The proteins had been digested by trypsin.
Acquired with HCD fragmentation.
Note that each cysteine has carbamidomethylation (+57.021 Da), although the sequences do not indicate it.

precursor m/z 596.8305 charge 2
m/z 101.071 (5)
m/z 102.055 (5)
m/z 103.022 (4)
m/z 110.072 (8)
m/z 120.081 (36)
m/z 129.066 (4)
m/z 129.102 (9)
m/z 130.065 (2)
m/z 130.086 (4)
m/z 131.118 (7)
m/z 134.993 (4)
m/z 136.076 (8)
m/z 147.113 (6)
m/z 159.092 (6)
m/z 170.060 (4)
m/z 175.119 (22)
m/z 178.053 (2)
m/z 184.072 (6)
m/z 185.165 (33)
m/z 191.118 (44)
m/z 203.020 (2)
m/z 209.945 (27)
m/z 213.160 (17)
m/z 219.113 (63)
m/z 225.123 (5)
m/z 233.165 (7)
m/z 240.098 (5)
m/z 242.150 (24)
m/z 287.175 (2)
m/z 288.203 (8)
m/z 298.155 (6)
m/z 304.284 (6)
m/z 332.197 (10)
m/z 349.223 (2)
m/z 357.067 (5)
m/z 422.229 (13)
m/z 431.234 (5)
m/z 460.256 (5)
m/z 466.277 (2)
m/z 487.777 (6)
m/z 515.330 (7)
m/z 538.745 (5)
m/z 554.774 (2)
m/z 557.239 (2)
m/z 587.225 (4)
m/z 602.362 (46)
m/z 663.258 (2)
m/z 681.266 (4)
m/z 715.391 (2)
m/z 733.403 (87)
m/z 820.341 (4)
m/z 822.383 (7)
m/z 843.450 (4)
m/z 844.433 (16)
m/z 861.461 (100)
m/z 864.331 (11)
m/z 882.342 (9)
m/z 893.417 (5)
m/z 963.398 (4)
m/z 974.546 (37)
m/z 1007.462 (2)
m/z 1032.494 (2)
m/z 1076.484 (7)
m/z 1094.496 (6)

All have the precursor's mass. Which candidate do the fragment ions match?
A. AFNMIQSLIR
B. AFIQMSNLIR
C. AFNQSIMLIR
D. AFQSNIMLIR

Choice B (AFIQMSNLIR). b and y ions that find a matching peak: 5 for A, 12 for B, 5 for C and 5 for D.

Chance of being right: 0.99
Peak identities: y7 861.461 | y6 733.403 | b2 219.113 | y5 602.362 | a2 191.118 | y8 974.546 | immonium F 120.081 | int. IQ 242.150 | y1 175.119 | y7-17 844.433 | y7-18^2+ 422.229 | b3 332.197 | y2 288.203 | y4 515.330 | y8^2+ 487.777 | immonium Q 101.071 | y7^2+ 431.234 | b4 460.256 | y7-18 843.450 | y6-18 715.391